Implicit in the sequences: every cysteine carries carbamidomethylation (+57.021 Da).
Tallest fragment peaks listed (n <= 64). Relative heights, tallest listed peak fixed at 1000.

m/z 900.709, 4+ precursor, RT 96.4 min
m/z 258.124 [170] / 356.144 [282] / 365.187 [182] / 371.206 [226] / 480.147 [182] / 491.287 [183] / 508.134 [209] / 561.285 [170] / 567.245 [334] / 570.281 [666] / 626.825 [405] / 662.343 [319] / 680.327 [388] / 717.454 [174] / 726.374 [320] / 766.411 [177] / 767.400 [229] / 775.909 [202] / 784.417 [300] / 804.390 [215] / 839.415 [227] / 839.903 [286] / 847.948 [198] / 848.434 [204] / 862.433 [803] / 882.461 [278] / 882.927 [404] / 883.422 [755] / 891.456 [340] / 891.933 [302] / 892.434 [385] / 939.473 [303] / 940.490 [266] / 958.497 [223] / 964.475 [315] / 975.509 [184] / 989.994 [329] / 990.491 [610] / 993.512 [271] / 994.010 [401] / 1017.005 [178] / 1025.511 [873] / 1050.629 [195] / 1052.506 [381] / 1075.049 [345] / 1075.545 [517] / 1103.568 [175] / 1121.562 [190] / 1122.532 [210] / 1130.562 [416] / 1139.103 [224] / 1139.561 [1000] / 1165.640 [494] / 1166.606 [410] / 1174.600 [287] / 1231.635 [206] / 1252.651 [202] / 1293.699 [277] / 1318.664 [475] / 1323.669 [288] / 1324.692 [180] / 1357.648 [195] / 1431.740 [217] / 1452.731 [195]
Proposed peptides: unassigned
Observed mass: 3598.807 Da

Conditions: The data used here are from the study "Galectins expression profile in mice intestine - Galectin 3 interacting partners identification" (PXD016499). Sample from Mus musculus. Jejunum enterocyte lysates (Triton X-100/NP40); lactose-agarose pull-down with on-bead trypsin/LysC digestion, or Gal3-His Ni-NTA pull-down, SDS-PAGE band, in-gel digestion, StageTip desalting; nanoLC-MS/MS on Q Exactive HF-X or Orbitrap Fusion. The sample: strain: C57BL/6; material: jejunum enterocytes. Digestion protease: trypsin. Fragmentation = HCD.